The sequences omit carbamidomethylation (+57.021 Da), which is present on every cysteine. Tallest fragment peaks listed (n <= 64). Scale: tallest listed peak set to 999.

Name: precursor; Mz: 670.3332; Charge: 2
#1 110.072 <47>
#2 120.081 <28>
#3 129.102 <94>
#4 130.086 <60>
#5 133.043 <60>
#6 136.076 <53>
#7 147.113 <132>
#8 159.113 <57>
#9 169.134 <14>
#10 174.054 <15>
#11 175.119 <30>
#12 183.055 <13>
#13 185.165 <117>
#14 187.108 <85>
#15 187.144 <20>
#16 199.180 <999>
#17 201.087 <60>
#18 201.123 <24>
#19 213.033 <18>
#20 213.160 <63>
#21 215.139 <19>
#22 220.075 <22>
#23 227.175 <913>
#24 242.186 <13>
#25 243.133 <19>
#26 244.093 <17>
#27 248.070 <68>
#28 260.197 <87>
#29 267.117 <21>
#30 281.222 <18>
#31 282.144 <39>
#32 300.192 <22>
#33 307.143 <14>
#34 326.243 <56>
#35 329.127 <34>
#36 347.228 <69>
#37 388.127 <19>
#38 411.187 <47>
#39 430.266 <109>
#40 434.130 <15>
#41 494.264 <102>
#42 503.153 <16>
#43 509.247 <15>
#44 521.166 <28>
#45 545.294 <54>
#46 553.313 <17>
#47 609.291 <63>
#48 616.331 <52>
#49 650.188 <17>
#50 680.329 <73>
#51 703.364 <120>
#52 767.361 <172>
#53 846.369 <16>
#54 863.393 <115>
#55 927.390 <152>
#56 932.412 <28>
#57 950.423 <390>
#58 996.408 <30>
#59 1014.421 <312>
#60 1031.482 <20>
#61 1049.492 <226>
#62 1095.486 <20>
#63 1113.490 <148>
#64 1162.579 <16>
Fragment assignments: y(1)-H2O+ at 129.102; y(1)-NH3+ at 130.086; C(cam) immonium at 133.043; y(1)+ at 147.113; VS-CO internal at 159.113; LV-CO internal at 185.165; VS internal at 187.108; a(2)+ at 199.180; SI internal at 201.123; LV internal at 213.160; SC-CO internal at 220.075; b(2)+ at 227.175; y(2)-H2O+ at 242.186; SC internal at 248.070; y(2)+ at 260.197; LVS internal at 300.192; b(3)+ at 326.243; y(3)+ at 347.228; y(4)-CH4SO+ at 430.266; y(4)+ at 494.264; y(5)-CH4SO+ at 545.294; y(5)+ at 609.291; y(6)-CH4SO+ at 616.331; y(6)+ at 680.329; y(7)-CH4SO+ at 703.364; y(7)+ at 767.361; y(8)-CH4SO+ at 863.393; y(8)+ at 927.390; y(9)-CH4SO+ at 950.423; y(9)-H2O+ at 996.408; y(9)+ at 1014.421; y(10)-CH4SO+ at 1049.492; y(10)-H2O+ at 1095.486; y(10)+ at 1113.490; y(11)-CH4SO+ at 1162.579
ID: LLVSCSADM[Oxidation]SIK (firm, 99%)
Chemical formula: C55H98N14O20S2 | Monoisotopic mass: 1338.6523 Da | Mass error: -0.4 ppm | Share of listed intensity explained: 88% | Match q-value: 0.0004 | Observed mass: 1338.652 Da | Order not shown by the fragments: none

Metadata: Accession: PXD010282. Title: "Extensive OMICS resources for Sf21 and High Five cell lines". The study covers Spodoptera frugiperda and Trichoplusia ni. The digestion used trypsin. Processing: isotope clusters collapsed and converted to charge 1; other peaks left as measured.